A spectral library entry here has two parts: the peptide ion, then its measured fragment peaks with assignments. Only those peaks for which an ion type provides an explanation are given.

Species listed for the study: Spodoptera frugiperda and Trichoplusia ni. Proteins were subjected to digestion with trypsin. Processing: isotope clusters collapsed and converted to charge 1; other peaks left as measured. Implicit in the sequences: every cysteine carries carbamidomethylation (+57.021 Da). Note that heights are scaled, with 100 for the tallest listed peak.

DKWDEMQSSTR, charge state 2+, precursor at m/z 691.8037
159.092|5 [imm W]  175.118|3 [y1+]  226.119|20 [b2-H2O+]  227.102|2 [b2-NH3+]  244.130|15 [b2+]  363.199|2 [y3+]
402.214|3 [a3+]  412.198|2 [b3-H2O+]  430.209|10 [b3+]  431.154|2 [int(WDE)]  450.230|8 [y4+]  545.235|5 [b4+]
561.267|1 [y5-NH3+]  578.292|8 [y5+]  674.279|2 [b5+]  682.800|3 [precursor-H2O++]  709.332|22 [y6+]  820.365|3 [y7-H2O+]
838.374|32 [y7+]  953.400|68 [y8+]  1121.474|2 [y9-H2O+]  1122.458|9 [y9-NH3+]  1139.479|100 [y9+]  1267.571|10 [y10+]
Posterior probability: 99%

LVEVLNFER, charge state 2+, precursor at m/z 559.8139
120.081|3 [imm F]  175.119|6 [y1+]  185.165|42 [a2+]  201.123|6 [int(VE-CO)]  213.160|21 [b2+]  229.119|3 [int(VE)]
304.158|2 [y2+]  342.202|7 [b3+]  375.205|2 [int(LNF)]  451.232|3 [y3+]  565.270|14 [y4+]  661.338|3 [y5-NH3+]
678.360|26 [y5+]  777.424|28 [y6+]  906.470|100 [y7+]  1005.540|6 [y8+]
Posterior probability: 99%